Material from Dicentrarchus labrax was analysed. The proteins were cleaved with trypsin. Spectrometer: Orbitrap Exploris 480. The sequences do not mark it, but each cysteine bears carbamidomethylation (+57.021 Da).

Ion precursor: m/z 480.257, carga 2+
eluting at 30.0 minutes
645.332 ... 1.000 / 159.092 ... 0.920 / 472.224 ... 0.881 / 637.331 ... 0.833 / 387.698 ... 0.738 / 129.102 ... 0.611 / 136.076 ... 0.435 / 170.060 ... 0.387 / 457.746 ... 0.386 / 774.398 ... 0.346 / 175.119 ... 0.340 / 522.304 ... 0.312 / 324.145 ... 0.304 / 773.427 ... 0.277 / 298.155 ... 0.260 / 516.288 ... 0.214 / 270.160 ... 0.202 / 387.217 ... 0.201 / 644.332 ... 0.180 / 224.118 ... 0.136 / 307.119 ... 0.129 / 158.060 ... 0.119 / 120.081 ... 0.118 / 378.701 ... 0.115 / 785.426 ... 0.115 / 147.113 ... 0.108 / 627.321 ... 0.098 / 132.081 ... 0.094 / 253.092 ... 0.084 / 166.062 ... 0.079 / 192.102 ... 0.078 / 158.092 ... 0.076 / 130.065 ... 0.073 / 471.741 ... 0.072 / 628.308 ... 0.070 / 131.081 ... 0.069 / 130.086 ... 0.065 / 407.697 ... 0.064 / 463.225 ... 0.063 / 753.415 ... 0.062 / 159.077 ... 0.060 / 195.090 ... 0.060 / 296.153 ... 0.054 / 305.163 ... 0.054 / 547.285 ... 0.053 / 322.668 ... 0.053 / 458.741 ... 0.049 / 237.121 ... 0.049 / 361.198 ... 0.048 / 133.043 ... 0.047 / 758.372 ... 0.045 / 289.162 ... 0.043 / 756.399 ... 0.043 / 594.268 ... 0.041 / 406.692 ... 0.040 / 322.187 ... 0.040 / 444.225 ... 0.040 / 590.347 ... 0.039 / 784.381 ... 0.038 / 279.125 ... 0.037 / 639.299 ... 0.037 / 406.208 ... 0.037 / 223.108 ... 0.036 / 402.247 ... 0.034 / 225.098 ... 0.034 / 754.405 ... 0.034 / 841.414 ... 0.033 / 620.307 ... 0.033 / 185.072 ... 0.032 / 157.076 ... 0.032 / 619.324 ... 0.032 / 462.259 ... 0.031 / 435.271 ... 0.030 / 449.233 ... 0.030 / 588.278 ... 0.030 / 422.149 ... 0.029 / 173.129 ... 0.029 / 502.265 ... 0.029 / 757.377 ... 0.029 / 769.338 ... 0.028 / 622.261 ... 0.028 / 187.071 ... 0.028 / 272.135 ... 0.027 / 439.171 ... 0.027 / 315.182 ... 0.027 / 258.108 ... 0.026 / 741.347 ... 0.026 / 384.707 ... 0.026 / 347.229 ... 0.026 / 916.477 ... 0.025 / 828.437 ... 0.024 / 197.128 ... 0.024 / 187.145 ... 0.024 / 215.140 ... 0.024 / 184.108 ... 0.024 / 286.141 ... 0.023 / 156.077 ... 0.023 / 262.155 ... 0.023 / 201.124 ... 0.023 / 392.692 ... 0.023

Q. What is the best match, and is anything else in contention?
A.
1. WKENLNR - 99%

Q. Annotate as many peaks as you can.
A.
158.092 y1-17
159.092 imm. W
175.119 y1
272.135 y2-17
289.162 y2
298.155 b2-17
315.182 b2
378.701 y6-17^2+
387.217 y6^2+
402.247 y3
444.225 b3
471.741 parent-17^2+
516.288 y4
627.321 y5-18
628.308 y5-17
645.332 y5
756.399 y6-17
773.427 y6

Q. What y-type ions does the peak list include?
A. y1, y2, y3, y4, y5 and y6.

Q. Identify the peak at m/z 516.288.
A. At m/z 516.288: y4, corresponding to the last 4 residues (NLNR), charge 1+.

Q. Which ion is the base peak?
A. The ion at m/z 645.332 is y5, corresponding to the last 5 residues (ENLNR), charge 1+.